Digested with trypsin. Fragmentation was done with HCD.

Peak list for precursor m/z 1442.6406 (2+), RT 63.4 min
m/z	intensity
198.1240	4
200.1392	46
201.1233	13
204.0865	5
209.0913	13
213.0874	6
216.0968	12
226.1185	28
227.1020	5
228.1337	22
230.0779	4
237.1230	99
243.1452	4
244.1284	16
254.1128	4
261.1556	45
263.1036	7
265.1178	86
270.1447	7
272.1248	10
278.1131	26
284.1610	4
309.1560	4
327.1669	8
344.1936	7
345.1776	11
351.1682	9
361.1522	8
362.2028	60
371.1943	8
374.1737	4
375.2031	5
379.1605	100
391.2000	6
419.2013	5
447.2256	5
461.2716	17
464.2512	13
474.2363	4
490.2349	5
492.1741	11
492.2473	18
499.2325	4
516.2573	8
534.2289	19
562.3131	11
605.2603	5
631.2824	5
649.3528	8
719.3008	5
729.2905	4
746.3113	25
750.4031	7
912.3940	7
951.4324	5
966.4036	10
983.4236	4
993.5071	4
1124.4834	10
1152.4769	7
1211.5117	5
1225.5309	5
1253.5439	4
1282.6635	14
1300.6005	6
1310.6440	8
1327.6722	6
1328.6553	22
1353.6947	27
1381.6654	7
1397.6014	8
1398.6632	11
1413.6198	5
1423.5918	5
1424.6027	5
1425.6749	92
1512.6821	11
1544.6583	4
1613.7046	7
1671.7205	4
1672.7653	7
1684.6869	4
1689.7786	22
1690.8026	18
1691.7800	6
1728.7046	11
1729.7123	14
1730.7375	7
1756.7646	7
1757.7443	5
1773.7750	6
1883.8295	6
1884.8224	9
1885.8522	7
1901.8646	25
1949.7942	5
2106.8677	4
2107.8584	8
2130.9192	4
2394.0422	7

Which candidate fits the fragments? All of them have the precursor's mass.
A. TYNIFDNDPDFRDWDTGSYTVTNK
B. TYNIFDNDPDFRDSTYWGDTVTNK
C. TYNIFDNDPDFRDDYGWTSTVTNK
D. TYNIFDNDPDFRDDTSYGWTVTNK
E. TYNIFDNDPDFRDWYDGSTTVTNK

C, namely TYNIFDNDPDFRDDYGWTSTVTNK.

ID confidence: very high
Fragment ions: [(200.14, "internal NI-CO"), (201.12, "internal TV"), (213.09, "internal DP"), (216.10, "internal TN"), (228.13, "internal NI"), (230.08, "internal DN"), (237.12, "a2"), (243.15, "y2-H2O"), (244.13, "y2-NH3"), (261.16, "y2"), (263.10, "internal FD"), (265.12, "b2"), (278.11, "internal YN"), (344.19, "y3-H2O"), (345.18, "y3-NH3"), (351.17, "a3"), (361.15, "b3-H2O"), (362.20, "y3"), (375.20, "internal NIF"), (379.16, "b3"), (391.20, "internal YNI"), (419.20, "internal DFR"), (461.27, "y4"), (464.25, "a4"), (474.24, "b4-H2O"), (492.17, "internal FDND"), (492.25, "b4"), (516.26, "internal PDFR"), (534.23, "internal DFRD"), (562.31, "y5"), (631.28, "internal PDFRD"), (649.35, "y6"), (746.31, "internal PDFRDD"), (750.40, "y7"), (951.43, "y16 2+"), (966.40, "b16-NH3 2+"), (983.42, "b8"), (993.51, "y9"), (1253.54, "y21 2+"), (1613.70, "b13"), (1672.77, "y14-NH3"), (1689.78, "y14"), (1728.70, "b14"), (1729.71, "b14 isotope"), (1883.83, "y16-H2O"), (1884.82, "y16-NH3"), (1901.86, "y16"), (2130.92, "y18")]